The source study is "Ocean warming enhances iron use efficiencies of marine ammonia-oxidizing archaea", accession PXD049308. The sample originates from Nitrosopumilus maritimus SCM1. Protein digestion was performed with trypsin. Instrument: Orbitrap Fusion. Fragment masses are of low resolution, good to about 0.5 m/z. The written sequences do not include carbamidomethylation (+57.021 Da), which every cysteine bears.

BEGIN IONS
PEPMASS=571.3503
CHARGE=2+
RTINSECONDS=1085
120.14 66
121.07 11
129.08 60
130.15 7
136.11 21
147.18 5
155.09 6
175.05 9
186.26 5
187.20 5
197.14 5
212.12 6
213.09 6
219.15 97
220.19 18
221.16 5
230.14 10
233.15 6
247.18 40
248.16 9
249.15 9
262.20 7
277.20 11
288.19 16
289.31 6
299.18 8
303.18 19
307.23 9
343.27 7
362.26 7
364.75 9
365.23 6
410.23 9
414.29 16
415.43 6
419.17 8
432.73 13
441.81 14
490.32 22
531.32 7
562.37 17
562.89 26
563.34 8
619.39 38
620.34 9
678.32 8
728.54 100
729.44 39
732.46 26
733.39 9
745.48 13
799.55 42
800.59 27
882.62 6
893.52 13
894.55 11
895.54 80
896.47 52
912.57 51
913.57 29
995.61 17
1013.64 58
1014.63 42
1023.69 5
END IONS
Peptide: KTIAPTLELR
Confidence: almost certain, 99%
Modified residues: none
Molecular formula: C51H92N14O15
Monoisotopic mass: 1140.6867 Da
Share of listed intensity explained: 48%
Bond coverage: 6 of 9
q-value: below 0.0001
Protein match: Uncharacterized protein (Nmar_0478, A9A188)
Taxon: Nitrosopumilus maritimus
Precursor neutral mass: 1140.686 Da
Order taken from the database: P5-E8
Peak identities: 175.05 [y1] | 212.12 [b2-H2O] | 213.09 [b2-NH3] | 230.14 [b2] | 288.19 [y2] | 343.27 [b3] | 364.75 [y6 2+] | 414.29 [b4] | 415.43 [b4 iso1] | 562.37 [parent-H2O 2+] | 728.54 [y6] | 729.44 [y6 iso1] | 799.55 [y7] | 800.59 [y7 iso1] | 895.54 [y8-NH3] | 896.47 [y8-NH3 iso1] | 912.57 [y8] | 913.57 [y8 iso1] | 995.61 [y9-H2O] | 1013.64 [y9] | 1014.63 [y9 iso1]